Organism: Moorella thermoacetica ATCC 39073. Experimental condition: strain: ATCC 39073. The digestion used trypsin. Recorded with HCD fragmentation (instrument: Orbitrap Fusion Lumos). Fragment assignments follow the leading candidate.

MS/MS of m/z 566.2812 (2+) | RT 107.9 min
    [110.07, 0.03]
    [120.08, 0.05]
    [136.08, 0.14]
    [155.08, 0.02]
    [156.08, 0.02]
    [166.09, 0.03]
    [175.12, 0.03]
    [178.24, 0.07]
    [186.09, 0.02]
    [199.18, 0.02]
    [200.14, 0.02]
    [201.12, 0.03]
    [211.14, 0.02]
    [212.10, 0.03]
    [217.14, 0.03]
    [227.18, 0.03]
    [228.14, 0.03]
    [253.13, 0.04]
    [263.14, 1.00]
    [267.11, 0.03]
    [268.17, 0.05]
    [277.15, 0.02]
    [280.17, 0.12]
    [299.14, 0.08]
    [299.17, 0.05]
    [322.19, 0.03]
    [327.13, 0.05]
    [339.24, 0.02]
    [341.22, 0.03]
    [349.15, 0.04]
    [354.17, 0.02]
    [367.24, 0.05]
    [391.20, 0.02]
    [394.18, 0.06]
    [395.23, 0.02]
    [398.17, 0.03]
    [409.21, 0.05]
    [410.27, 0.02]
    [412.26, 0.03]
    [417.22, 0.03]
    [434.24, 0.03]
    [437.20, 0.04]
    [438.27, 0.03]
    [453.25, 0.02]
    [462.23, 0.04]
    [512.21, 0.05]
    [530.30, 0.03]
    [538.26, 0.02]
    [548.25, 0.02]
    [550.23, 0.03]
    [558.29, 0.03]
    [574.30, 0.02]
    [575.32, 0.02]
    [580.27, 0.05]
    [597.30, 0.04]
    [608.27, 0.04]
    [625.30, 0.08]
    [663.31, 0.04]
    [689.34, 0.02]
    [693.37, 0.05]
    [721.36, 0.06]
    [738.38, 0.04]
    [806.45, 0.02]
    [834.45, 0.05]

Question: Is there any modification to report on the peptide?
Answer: No modification to report.

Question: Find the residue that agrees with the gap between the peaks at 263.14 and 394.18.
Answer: The distance between the peaks is 131.04, which fits the residue mass of methionine (M), 131.04.

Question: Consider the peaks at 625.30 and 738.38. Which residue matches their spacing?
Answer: The separation is 113.08, consistent with leucine or isoleucine (L/I) at residue mass 113.08.

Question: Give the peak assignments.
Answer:
mz,ion
120.08,imm. F
136.08,imm. Y
166.09,y1
186.09,internal-AN
199.18,internal-IL-CO
200.14,internal-NI-CO
227.18,internal-IL
228.14,internal-NI
263.14,y2
299.14,a2
299.17,internal-ANI
327.13,b2
341.22,internal-NIL
349.15,internal-YAN
394.18,y3
398.17,b3
412.26,internal-ANIL
462.23,internal-YANI
512.21,b4
597.30,a5
608.27,b5-NH3
625.30,b5
721.36,b6-NH3
738.38,b6

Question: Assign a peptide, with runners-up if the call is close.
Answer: YYANILMPF
Conf.: 0.99
Other possibilities: none found

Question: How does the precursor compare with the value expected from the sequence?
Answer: With a calculated m/z of 566.2808, the error comes to +0.7 ppm.

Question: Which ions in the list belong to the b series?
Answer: b2, b3, b4, b5 and b6.

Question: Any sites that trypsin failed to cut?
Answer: None present.